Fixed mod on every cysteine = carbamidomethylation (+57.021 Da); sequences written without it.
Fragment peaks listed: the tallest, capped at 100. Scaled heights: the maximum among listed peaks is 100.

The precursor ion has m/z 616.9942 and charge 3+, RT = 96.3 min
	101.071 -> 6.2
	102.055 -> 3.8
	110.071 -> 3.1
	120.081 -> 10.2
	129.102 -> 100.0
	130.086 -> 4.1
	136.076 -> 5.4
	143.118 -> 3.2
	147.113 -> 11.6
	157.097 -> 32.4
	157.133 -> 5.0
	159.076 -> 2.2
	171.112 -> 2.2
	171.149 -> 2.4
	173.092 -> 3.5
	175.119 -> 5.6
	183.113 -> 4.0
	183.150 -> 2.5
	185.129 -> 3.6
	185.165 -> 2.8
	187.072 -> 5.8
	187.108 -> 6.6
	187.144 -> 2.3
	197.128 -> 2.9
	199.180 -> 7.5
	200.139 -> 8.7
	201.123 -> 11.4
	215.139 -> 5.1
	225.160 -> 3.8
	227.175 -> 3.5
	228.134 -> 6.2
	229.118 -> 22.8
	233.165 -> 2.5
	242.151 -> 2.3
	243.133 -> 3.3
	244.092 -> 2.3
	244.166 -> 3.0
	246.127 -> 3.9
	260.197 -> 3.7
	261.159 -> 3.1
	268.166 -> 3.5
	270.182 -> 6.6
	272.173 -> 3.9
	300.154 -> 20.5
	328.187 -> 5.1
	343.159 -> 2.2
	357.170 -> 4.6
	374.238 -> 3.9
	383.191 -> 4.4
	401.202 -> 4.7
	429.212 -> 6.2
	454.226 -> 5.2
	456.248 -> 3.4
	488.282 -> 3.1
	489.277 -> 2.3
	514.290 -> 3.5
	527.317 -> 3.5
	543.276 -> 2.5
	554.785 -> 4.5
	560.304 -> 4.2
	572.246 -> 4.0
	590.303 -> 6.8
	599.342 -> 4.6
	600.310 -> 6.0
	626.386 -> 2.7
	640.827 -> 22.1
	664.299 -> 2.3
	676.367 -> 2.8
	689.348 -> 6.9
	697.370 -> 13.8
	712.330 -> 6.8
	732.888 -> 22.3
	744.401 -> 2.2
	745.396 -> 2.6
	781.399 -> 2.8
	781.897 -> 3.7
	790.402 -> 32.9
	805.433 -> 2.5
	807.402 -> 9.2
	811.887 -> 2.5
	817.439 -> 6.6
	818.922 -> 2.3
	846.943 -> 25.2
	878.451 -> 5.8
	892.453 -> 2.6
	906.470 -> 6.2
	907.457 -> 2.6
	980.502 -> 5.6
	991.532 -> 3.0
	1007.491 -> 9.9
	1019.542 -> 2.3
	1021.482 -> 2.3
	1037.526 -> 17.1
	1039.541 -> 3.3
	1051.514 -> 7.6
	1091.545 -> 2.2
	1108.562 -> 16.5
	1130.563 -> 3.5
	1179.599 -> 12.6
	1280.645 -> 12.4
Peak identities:
  147.113 y1
  260.197 y2
  374.238 y3
  560.304 y5
  689.348 y6
  817.439 y7
  980.502 y8
  1037.526 y9
  1108.562 y10
  554.785 y10^2+
  1179.599 y11
  590.303 y11^2+
  1280.645 y12
  640.827 y12^2+
  697.370 y13^2+
  732.888 y14^2+
  790.402 y15^2+
  846.943 y16^2+
  157.097 b2
  270.182 b3
  456.248 b5
  130.086 y1-NH3
  543.276 y5-NH3
  1091.545 y10-NH3
  781.399 y15-H2O^2+
  129.102 a2
  157.133 internal AL-CO
  159.076 internal DA-CO
  173.092 internal TA
  185.129 internal AL
  187.072 internal DA
  187.144 internal LT-CO
  197.128 internal LT-H2O
  200.139 internal NL-CO
  201.123 internal LD-CO
  215.139 internal LT
  228.134 internal NL
  229.118 internal LD
  244.092 internal EN
  300.154 internal LDA
  328.187 internal VLD
  401.202 internal DALT
  102.055 immonium E
  136.076 immonium Y
  781.897 y15-H2O^2+ 13C
Candidates, best first:
- GVLDALTAAGYKEGENLK: 99%
Mods: none | Molecular formula: C81H133N21O28 | Measured neutral mass: 1847.961 Da | Order not shown by the fragments: G1-V2, G14-E15

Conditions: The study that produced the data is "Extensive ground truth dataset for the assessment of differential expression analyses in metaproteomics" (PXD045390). The protease here was trypsin. Fragmentation was carried out by HCD, with Orbitrap Exploris 480 as the instrument.